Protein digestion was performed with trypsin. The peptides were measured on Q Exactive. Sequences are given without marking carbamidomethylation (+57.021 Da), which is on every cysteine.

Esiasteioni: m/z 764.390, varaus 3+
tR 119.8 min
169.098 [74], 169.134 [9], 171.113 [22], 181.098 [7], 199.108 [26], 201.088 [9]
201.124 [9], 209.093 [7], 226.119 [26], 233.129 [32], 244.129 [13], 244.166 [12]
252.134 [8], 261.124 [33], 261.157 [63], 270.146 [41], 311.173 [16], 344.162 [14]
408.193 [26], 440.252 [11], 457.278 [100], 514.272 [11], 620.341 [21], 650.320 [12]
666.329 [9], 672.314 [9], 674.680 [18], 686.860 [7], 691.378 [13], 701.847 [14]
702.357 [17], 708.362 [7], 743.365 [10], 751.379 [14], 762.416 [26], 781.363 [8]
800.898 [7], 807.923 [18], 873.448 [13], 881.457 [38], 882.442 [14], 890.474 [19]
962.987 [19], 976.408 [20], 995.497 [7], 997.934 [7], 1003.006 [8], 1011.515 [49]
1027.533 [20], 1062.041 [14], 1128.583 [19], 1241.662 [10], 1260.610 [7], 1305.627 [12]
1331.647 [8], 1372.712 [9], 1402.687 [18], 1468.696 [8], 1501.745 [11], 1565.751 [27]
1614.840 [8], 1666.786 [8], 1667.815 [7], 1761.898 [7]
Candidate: APTPYFLEMLTHQAAYPVNK (confidence 0.99)
Mods: none
Chemical formula: C107H159N25O29S
Calculated mass: 2290.1456 Da
Intensity explained: 75%
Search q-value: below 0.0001
Precursor neutral mass: 2290.148 Da
Order taken from the database: A1-P2, P17-V18, N19-K20
Matched peaks:
169.098 [74] <b2>, 169.134 [9] <?>, 171.113 [22] <int. PT-CO>, 181.098 [7] <int. PT-H2O>, 199.108 [26] <int. PT>, 201.088 [9] <?>
201.124 [9] <?>, 209.093 [7] <?>, 226.119 [26] <?>, 233.129 [32] <int. PY-CO>, 244.129 [13] <y2-NH3>, 244.166 [12] <?>
252.134 [8] <b3-H2O>, 261.124 [33] <int. PY>, 261.157 [63] <y2>, 270.146 [41] <b3>, 311.173 [16] <int. PVN>, 344.162 [14] <?>
408.193 [26] <int. PYF>, 440.252 [11] <y4-NH3>, 457.278 [100] <y4>, 514.272 [11] <y9^2>, 620.341 [21] <y5>, 650.320 [12] <int. PYFLE>
666.329 [9] <?>, 672.314 [9] <?>, 674.680 [18] <y17^3>, 686.860 [7] <y12^2>, 691.378 [13] <y6>, 701.847 [14] <?>
702.357 [17] <?>, 708.362 [7] <y18^3>, 743.365 [10] <?>, 751.379 [14] <y13^2>, 762.416 [26] <y7>, 781.363 [8] <int. PYFLEM>
800.898 [7] <b14^2>, 807.923 [18] <y14^2>, 873.448 [13] <y8-NH3>, 881.457 [38] <y15^2>, 882.442 [14] <?>, 890.474 [19] <y8>
962.987 [19] <y16^2>, 976.408 [20] <?>, 995.497 [7] <?>, 997.934 [7] <?>, 1003.006 [8] <y17-NH3^2>, 1011.515 [49] <y17^2>
1027.533 [20] <y9>, 1062.041 [14] <y18^2>, 1128.583 [19] <y10>, 1241.662 [10] <y11>, 1260.610 [7] <?>, 1305.627 [12] <?>
1331.647 [8] <?>, 1372.712 [9] <y12>, 1402.687 [18] <?>, 1468.696 [8] <?>, 1501.745 [11] <y13>, 1565.751 [27] <?>
1614.840 [8] <y14>, 1666.786 [8] <?>, 1667.815 [7] <?>, 1761.898 [7] <y15>